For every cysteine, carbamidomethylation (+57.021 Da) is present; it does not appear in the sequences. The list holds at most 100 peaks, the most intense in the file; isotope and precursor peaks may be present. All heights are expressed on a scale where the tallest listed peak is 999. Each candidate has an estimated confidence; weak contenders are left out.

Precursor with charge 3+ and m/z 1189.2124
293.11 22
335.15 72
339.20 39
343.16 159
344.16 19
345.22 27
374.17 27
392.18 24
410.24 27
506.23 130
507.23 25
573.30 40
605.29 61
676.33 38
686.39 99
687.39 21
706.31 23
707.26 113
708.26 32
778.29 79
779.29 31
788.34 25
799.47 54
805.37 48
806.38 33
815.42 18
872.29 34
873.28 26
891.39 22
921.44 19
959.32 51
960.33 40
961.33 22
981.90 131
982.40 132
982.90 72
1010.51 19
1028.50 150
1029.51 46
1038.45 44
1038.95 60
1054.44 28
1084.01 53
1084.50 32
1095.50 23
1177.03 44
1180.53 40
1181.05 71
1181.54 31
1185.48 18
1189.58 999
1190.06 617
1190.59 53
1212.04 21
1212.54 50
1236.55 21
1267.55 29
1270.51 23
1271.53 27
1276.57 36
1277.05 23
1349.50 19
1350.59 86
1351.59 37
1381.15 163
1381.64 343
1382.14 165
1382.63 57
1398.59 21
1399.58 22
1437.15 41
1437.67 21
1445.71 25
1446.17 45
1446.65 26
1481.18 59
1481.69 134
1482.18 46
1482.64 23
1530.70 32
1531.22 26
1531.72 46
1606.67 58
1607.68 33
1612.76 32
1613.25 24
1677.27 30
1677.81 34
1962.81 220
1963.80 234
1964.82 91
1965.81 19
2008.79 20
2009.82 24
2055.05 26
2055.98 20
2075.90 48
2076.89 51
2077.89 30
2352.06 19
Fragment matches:
293.11  internal-EY
335.15  y_2
339.20  internal-PIQ
343.16  b_3
344.16  b_3 isotope
374.17  internal-VEY-H2O
392.18  internal-VEY
410.24  internal-PIQA
506.23  b_4
507.23  b_4 isotope
573.30  internal-PIQAY
605.29  b_5
676.33  b_6
686.39  internal-PIQAYI
687.39  internal-PIQAYI isotope
707.26  y_5
708.26  y_5 isotope
778.29  y_6
779.29  y_6 isotope
788.34  b_7-NH3
805.37  b_7
806.38  b_7 isotope
891.39  y_7
981.90  y_17++
982.40  y_17++ isotope
982.90  y_17++ 2nd isotope
1038.45  y_18++
1038.95  y_18++ isotope
1054.44  y_8
1212.04  y_21++
1212.54  y_21++ isotope
1267.55  y_22-NH3++
1270.51  y_10
1381.15  y_24++
1381.64  y_24++ isotope
1382.14  y_24++ 2nd isotope
1398.59  y_11
1399.58  y_11 isotope
1437.15  y_25-NH3++
1481.18  y_26++
1481.69  y_26++ isotope
1482.18  y_26++ 2nd isotope
1530.70  y_27++
1531.22  y_27++ isotope
1531.72  y_27++ 2nd isotope
1606.67  y_13
1607.68  y_13 isotope
1962.81  y_17
2075.90  y_18
2352.06  y_20
Peptide call: NVEYVAEPIQAYIIPSGDAHQSEYIAPCDCR 99%
PTMs: only the fixed ones | Calculated mass: 3564.6290 Da | Matched intensity: 48% | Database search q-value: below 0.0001 | Source protein: Xaa-Pro aminopeptidase 1 (Xpnpep1, A0A8C2MYB7) | Residues: 67-97 | Organism: Cricetulus griseus | Precursor neutral mass: 3564.615 Da | Stretches of unproven order: N1-E3, P8-Q10, Y12-I13, P15-D18, A19-H20, S22-E23, P27-D29, C30-R31

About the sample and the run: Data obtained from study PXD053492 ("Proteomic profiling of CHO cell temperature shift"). Species: Cricetulus griseus. The sample: strain: CHO-K1 (monoclonal antibody producing); material: cells; medium: SFM-II; treatment: temperature shift to 31 °C. Protein cleavage by trypsin. Instrument = Orbitrap Eclipse; fragmentation = HCD.